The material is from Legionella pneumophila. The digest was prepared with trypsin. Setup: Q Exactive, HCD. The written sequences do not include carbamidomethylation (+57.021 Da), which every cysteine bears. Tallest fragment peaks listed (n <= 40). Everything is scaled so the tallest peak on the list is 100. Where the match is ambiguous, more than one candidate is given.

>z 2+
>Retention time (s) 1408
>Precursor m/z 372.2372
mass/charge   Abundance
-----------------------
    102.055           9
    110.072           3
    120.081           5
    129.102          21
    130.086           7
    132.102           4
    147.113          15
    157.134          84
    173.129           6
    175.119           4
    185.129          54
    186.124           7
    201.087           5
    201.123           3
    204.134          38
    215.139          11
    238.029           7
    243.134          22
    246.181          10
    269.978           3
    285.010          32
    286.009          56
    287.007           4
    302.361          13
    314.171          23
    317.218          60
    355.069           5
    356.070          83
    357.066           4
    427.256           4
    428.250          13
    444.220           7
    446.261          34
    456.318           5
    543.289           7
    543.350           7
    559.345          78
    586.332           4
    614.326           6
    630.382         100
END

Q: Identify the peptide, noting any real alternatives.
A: IAIELGK, probability 0.90

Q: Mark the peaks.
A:
630.382  y(6)
157.134  a(2)
559.345  y(5)
317.218  y(3)
185.129  b(2)
204.134  y(2)
446.261  y(4)
314.171  int AIE
243.134  int IE
129.102  y(1)-H2O
147.113  y(1)
428.250  y(4)-H2O
215.139  int IE-CO
102.055  imm E
130.086  y(1)-NH3
186.124  y(2)-H2O
427.256  b(4)

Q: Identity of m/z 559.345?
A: At m/z 559.345 the ion is y(5), which denotes the last 5 residues (IELGK), charge 1+.

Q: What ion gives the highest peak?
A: m/z 630.382 is assigned as y(6), that is, the last 6 residues (AIELGK), charge 1+.